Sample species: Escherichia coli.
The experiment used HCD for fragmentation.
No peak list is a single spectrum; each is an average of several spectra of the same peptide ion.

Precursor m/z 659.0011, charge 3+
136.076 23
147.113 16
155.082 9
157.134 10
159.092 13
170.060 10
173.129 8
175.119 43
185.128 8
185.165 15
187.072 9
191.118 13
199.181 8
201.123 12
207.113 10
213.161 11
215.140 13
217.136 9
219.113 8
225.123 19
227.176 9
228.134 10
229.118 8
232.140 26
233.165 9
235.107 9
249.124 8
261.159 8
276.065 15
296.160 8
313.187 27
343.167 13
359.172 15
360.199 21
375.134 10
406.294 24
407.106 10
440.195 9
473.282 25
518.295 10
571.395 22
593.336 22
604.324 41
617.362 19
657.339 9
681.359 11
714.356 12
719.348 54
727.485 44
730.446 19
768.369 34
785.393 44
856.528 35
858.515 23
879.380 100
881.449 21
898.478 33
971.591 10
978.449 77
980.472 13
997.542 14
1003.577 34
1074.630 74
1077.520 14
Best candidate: NPFINAGALVVC(+57.02)DMLQGR (confident)
Mods: carbamidomethylation on C12 | Formula: C85H139N25O25S2 | Theoretical neutral mass: 1973.9815 Da | Explained intensity: 55% | Cleavages seen: 13 of 17 | Protein match: Glutaminase 2 (glsA2, P0A6W0) | Protein positions: 113-130
Fragment assignments:
- internal AL-CO, 157.134
- y1, 175.119
- internal AL, 185.128
- internal LV-CO, 185.165
- internal LV, 213.161
- internal IN, 228.134
- y2, 232.140
- internal FI-CO, 233.165
- internal FI, 261.159
- internal C(+57.02)D, 276.065
- internal AGAL, 313.187
- b3, 359.172
- y3, 360.199
- internal VC(+57.02)D, 375.134
- internal C(+57.02)DM, 407.106
- y7²⁺, 440.195
- y4, 473.282
- y5, 604.324
- b6, 657.339
- b7, 714.356
- y6, 719.348
- b8-NH3, 768.369
- b8, 785.393
- y7, 879.380
- b9-NH3, 881.449
- b9, 898.478
- y8, 978.449
- b10, 997.542
- y9, 1077.520